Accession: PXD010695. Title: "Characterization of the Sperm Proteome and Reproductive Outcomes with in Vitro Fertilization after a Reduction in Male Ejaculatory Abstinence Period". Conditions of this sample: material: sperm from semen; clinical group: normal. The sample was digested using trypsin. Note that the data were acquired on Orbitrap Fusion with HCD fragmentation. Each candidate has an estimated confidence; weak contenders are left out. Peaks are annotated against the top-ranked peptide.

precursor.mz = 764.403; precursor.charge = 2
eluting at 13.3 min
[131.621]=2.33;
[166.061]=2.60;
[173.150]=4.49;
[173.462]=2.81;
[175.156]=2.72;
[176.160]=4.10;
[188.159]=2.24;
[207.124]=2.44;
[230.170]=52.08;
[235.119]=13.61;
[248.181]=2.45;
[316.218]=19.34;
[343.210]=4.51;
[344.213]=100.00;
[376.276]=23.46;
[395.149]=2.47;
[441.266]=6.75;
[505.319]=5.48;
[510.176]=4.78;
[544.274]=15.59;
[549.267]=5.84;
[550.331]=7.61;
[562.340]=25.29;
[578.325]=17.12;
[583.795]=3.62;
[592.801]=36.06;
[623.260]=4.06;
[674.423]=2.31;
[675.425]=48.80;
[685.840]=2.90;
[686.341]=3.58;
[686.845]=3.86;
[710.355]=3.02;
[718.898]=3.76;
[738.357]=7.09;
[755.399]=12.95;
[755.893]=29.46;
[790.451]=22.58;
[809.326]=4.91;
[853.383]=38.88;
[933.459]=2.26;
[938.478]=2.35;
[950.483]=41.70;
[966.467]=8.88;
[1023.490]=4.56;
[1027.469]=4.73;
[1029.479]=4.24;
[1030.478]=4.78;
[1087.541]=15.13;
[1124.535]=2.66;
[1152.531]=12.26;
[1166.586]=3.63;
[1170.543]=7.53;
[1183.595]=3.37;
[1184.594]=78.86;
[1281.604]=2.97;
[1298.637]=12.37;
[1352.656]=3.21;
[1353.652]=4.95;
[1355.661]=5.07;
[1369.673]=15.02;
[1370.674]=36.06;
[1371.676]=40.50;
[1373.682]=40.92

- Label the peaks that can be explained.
    207.124 int. PH-CO
  230.170 tag ion
  235.119 int. PH
  316.218 a1
  344.213 b1
  376.276 y1
  395.149 int. PHC[+57.0215]
  441.266 b2
  505.319 y2
  510.176 int. PHC[+57.0215]D
  544.274 y7++
  550.331 a3
  562.340 y3
  578.325 b3
  583.795 y8-H2O++
  592.801 y8++
  623.260 int. PHC[+57.0215]DL
  675.425 y4
  738.357 b4
  755.399 precursor-H2O++
  755.893 precursor-NH3++
  790.451 y5
  853.383 b5
  933.459 y6-NH3
  938.478 a6
  950.483 y6
  966.467 b6
  1023.490 b7
  1087.541 y7
  1124.535 a8
  1152.531 b8
  1166.586 y8-H2O
  1184.594 y8

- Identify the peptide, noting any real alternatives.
  1. [+229.1629]-NPHC[+57.0215]DLGEK[+229.1629] | 99%

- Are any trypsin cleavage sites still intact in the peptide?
  There are none.